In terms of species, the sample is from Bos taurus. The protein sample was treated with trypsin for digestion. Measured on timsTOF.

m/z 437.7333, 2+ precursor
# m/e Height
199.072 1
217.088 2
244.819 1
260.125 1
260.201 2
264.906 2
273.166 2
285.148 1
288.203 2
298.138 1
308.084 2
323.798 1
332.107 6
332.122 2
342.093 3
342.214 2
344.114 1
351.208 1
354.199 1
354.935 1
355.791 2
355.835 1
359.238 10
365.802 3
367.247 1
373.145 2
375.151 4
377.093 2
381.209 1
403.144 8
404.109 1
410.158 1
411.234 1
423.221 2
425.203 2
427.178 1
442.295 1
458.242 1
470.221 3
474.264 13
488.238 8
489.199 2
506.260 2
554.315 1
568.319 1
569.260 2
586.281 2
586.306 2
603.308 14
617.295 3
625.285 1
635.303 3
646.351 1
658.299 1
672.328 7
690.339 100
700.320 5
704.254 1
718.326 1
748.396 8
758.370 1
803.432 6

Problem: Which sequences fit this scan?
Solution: ALSEDAIR
Posterior probability: 99%
Runners-up: none in contention

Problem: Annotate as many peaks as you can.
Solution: 288.20: y2, 332.11: internal-SED, 342.21: y3-17, 359.24: y3, 403.14: internal-SEDA, 474.26: y4, 569.26: b6-18, 586.28: y5-17, 603.31: y5, 672.33: y6-18, 690.34: y6, 803.43: y7

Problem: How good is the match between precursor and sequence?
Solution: A theoretical m/z of 437.7351 puts the error at -4.1 ppm.

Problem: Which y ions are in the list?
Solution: y2, y3, y4, y5, y6 and y7.